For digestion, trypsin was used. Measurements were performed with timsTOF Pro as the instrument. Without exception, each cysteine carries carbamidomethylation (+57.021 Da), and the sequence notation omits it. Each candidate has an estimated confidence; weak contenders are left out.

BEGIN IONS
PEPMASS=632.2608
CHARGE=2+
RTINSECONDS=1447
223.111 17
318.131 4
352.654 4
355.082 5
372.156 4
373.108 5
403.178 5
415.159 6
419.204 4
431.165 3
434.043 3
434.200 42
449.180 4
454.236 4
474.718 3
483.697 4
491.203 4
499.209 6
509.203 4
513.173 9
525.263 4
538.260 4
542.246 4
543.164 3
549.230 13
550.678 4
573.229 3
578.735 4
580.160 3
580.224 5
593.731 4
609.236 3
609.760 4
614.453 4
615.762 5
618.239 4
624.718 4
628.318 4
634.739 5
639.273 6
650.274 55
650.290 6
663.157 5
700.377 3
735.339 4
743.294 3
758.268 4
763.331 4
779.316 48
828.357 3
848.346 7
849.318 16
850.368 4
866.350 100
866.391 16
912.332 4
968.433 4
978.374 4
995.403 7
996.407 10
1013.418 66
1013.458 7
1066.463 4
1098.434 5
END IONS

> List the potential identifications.
SYFSETDGSDR 0.99

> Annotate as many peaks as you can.
| m/z | ion |
|---|---|
| 223.111 | a2 |
| 318.131 | int. SET |
| 434.200 | y4 |
| 549.230 | y5 |
| 650.274 | y6 |
| 779.316 | y7 |
| 848.346 | y8-18 |
| 849.318 | y8-17 |
| 866.350 | y8 |
| 995.403 | y9-18 |
| 1013.418 | y9 |

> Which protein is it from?
Dermatopontin (dpt, A0A8D0CV66, Sander lucioperca), residues 51 to 61.

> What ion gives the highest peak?
m/z 866.350 is labelled y8, which refers to the last 8 residues (SETDGSDR), charge 1+.

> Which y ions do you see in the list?
y4, y5, y6, y7, y8 and y9.